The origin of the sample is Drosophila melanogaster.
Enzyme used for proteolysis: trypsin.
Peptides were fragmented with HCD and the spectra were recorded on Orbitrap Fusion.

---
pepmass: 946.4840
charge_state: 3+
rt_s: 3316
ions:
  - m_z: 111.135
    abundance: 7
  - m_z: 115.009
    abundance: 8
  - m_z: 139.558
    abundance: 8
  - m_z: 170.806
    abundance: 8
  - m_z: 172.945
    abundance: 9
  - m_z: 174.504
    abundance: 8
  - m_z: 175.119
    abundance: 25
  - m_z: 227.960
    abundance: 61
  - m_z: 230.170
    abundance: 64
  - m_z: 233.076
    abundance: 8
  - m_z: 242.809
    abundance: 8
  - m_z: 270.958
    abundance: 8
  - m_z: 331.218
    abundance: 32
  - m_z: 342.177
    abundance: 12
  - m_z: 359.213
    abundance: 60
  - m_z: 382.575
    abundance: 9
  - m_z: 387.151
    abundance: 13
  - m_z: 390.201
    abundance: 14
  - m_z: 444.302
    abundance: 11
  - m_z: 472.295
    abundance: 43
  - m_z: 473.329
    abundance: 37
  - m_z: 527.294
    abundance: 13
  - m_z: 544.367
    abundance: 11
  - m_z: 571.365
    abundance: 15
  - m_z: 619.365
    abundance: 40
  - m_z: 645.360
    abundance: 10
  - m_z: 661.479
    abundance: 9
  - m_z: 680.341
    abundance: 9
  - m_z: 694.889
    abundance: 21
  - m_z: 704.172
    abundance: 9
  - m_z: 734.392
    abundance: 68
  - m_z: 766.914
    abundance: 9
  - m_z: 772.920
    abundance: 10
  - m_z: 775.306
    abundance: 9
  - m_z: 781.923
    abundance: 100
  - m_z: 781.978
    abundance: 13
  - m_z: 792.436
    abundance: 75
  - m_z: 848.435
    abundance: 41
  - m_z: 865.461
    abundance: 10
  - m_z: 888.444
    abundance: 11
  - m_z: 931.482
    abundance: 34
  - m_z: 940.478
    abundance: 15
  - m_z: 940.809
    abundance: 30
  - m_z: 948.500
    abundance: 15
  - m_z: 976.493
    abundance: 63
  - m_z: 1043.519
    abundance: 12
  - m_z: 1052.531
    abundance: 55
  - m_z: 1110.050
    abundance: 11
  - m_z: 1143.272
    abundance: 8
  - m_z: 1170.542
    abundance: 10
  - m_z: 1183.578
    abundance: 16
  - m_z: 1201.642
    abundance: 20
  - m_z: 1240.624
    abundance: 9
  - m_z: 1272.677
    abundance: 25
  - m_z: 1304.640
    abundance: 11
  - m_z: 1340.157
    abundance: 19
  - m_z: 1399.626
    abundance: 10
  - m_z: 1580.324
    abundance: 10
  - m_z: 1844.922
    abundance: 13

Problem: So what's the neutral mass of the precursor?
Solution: 2836.430 Da = 3 × (m/z − 1.00728).

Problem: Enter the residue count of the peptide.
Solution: The peptide is 25 residues long.

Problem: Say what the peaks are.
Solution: y1 175.119; tag ion 230.170; a1 331.218; y3-NH3 342.177; b1 359.213; int. PSDS 387.151; a2 444.302; b2 472.295; y5 527.294; b3 619.365; y13++ 645.360; y14++ 694.889; b4 734.392; y16-H2O++ 772.920; y16++ 781.923; y8 792.436; b5 848.435; y19++ 931.482; precursor-H2O+++ 940.478; precursor-NH3+++ 940.809; a6 948.500; b6 976.493; y21-H2O++ 1043.519; y21++ 1052.531; y22++ 1110.050; y23++ 1183.578; y12-NH3 1201.642; y13-NH3 1272.677; y19-NH3 1844.922

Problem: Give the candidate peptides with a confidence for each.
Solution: (tmt)-ELFDNQPSDSSVAAQARPPAPAPSR [99%]

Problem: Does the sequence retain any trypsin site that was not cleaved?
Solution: None were missed.